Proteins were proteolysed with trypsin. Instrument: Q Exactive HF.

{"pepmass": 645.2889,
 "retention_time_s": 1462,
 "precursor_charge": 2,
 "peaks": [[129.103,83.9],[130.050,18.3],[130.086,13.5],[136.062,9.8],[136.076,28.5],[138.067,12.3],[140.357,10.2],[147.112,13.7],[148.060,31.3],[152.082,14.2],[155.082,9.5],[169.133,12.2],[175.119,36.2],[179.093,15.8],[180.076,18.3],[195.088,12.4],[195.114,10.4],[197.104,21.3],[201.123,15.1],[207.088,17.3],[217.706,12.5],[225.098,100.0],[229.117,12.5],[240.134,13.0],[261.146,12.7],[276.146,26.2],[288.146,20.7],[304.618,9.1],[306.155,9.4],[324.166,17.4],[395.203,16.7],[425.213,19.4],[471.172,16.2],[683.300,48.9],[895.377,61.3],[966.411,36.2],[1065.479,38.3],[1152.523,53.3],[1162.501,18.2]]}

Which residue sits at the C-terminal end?
Arginine, written R.

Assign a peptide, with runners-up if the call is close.
HSVAPDEEYSR
P(correct): 0.99

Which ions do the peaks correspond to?
b2 = 225.098 | y7 = 895.377 | y10 = 1152.523 | y5 = 683.300 | y9 = 1065.479 | y1 = 175.119 | y8 = 966.411 | imm(Y) = 136.076 | a2 = 197.104 | y3 = 425.213 | b3 = 324.166 | b2-H2O = 207.088 | b4 = 395.203 | internal PDEE = 471.172 | b3-H2O = 306.155

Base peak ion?
That peak, m/z 225.098, is b2: the first 2 residues (HS), charge 1+.

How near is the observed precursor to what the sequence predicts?
That is an error of -4.0 ppm, since the calculated m/z is 645.2915.

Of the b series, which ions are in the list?
b2, b3 and b4.

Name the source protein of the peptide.
Mannan endo-1,6-alpha-mannosidase C1198.07c (IFM60648_01030, A0ABQ0ZT92, Aspergillus lentulus), residues 319 to 329 (not unique: other genes encoding it, 4).